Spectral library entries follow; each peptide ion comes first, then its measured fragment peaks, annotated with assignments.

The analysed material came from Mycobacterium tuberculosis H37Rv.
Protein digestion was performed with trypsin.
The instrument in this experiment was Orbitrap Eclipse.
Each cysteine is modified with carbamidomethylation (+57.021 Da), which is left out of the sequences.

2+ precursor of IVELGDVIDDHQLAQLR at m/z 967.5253
120.080, 7; 136.076, 8; 164.486, 8; 169.097, 9; 173.129, 10; 175.118, 29 <y1>
177.091, 9; 181.665, 43; 185.165, 40 <a2>; 201.125, 11; 212.102, 15; 213.159, 30 <b2>
215.138, 10; 270.286, 12; 283.139, 9; 283.177, 9; 311.172, 10; 329.185, 13
342.204, 38 <b3>; 358.215, 11; 382.209, 29; 397.172, 12; 400.221, 17; 430.147, 10
481.281, 19; 487.299, 11 <y4>; 604.817, 15 <y10^2>; 724.332, 14; 728.440, 16 <y6>; 756.344, 14
780.405, 15; 796.919, 20 <y14^2>; 824.897, 12; 825.389, 23; 855.387, 11; 861.440, 30 <y15^2>
865.503, 36 <y7>; 933.490, 11; 980.525, 14 <y8>; 1005.518, 24; 1006.513, 42; 1061.536, 12
1076.544, 19; 1077.541, 25 <y9-H2O>; 1095.558, 38 <y9>; 1131.562, 12; 1208.633, 36 <y10>; 1294.633, 27
1308.693, 16; 1433.734, 24; 1434.758, 100; 1479.757, 21 <y13>
Probability: 99%

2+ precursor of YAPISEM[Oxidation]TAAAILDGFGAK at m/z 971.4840
113.874, 13; 116.524, 13; 119.049, 15; 136.076, 34 <imm Y>; 147.113, 21 <y1>; 169.097, 19 <int. AP>
175.119, 23; 181.659, 100; 183.149, 92 <int. PI-CO>; 184.608, 20; 197.131, 19; 198.962, 16
211.143, 43 <int. PI>; 235.107, 21 <b2>; 298.140, 23; 318.144, 25; 325.190, 20; 393.228, 24
422.242, 26 <y4>; 479.261, 48 <y5>; 484.200, 21; 509.250, 23; 594.290, 38 <y6>; 683.211, 22
707.376, 60 <y7>; 716.738, 25; 854.436, 79 <y17^2>; 888.415, 26; 891.494, 37 <y9>; 923.434, 34
948.268, 25; 962.528, 64 <y10>; 1033.573, 65 <y11>; 1060.572, 30; 1131.600, 36; 1134.609, 63 <y12>
1217.637, 28; 1329.670, 32; 1432.785, 29; 1433.738, 58 <y15-CH4SO>; 1497.736, 32 <y15>
Probability: 99%

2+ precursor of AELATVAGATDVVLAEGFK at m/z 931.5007
120.081, 14 <imm F>; 129.102, 15 <y1-H2O>; 130.065, 22; 136.076, 24; 147.113, 15 <y1>; 155.082, 13
169.133, 12; 173.093, 16 <a2>; 181.654, 11; 197.129, 14; 200.139, 36; 201.087, 33 <b2>
201.123, 16 <int. TV>; 251.104, 12; 254.151, 14; 268.166, 18; 314.172, 49 <b3>; 343.235, 96
351.203, 17 <y3>; 385.208, 15 <b4>; 397.210, 15; 408.142, 33; 454.234, 13; 458.261, 31 <a5>
468.247, 30 <b5-H2O>; 480.246, 23 <y4>; 486.255, 16 <b5>; 496.277, 18; 503.250, 12; 529.300, 20
539.289, 15; 551.284, 34 <y5>; 567.315, 38 <b6-H2O>; 608.300, 12; 617.310, 14; 664.370, 36 <y6>
685.386, 45; 756.422, 34; 756.857, 17; 763.432, 20 <y7>; 827.464, 50; 846.419, 14
940.542, 29; 941.549, 29; 947.481, 14; 977.528, 14 <y9>; 1005.492, 11; 1054.629, 11
1074.533, 20; 1078.580, 35 <y10>; 1120.077, 11; 1149.609, 16 <y11>; 1168.653, 15; 1176.585, 11
1206.639, 82 <y12>; 1277.676, 100 <y13>; 1284.710, 14; 1297.680, 12; 1298.705, 11; 1331.681, 17
1332.676, 23; 1376.746, 24 <y14>; 1477.797, 13 <y15>; 1478.800, 13 <y15 isotope>
Probability: 99%